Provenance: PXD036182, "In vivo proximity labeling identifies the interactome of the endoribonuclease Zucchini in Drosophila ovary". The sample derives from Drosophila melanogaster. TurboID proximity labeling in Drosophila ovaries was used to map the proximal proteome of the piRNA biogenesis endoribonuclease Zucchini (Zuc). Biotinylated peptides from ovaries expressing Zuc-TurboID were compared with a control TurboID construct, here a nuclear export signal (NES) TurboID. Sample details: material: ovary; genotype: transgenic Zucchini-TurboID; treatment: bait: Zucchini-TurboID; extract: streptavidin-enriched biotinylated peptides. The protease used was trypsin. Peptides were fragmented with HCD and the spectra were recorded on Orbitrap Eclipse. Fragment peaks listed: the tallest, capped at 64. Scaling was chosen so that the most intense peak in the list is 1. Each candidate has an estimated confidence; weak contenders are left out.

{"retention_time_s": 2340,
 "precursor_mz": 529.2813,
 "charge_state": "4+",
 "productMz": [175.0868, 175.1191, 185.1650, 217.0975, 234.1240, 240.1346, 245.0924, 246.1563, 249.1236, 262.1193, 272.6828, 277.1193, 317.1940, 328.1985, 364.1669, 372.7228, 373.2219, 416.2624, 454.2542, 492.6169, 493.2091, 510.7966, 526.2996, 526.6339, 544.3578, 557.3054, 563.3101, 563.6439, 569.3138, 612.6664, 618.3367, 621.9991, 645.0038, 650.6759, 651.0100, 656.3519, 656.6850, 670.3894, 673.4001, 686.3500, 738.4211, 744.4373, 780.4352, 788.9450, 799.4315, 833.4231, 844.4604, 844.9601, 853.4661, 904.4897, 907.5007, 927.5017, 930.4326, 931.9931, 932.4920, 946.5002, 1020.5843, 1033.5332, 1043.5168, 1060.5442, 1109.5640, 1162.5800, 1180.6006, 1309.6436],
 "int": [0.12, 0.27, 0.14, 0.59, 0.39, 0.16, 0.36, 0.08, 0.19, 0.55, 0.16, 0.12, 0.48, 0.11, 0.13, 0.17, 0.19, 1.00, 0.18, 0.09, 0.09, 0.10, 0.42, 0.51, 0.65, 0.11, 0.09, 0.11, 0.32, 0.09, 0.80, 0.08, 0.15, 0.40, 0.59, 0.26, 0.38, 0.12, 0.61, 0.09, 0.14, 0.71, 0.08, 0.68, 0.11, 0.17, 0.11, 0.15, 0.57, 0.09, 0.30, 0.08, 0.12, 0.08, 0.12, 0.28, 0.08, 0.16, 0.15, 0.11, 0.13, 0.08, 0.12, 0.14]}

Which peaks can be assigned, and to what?
y(1) +R: 175.1191
y(2) +A: 246.1563
y(3) +A: 317.1940
y(4) +V: 416.2624
y(5) +K: 544.3578
y(5)^2: 272.6828
y(6) +E: 673.4001
y(7) +A: 744.4373
y(7)^2: 372.7228
y(8) +Y: 907.5007
y(8)^2: 454.2542
y(9) +L: 1020.5843
y(9)^2: 510.7966
y(13)^2: 738.4211
y(13)^3: 492.6169
y(14)^2 +T: 788.9450
y(14)^3: 526.2996
y(15)^2 +E: 853.4661
y(15)^3: 569.3138
y(16)^3 +F: 618.3367
y(17)^3 +N: 656.3519
b(2) +FN: 262.1193
y(6)-H2O^2: 328.1985
y(14)-NH3^2: 780.4352
y(15)-H2O^2: 844.4604
y(15)-NH3^2: 844.9601
b(2)-NH3: 245.0924
a(2): 234.1240
internal-FE-CO: 249.1236
internal-FE: 277.1193
y(14)^3 isotope: 526.6339
y(17)^3 isotope: 656.6850

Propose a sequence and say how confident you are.
FNFETGRIELYAEKVAAR - 0.99

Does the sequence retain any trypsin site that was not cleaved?
The enzyme failed to cut after R7 and K14, giving a count of 2.

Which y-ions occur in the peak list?
y1, y2, y3, y4, y5, y6, y7, y8, y9, y13, y14, y15, y16 and y17.

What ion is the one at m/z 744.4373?
m/z 744.4373 corresponds to y(7), i.e. the last 7 residues (AEKVAAR), charge 1+.

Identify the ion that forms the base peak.
The signal at m/z 416.2624 is annotated y(4): the last 4 residues (VAAR), charge 1+.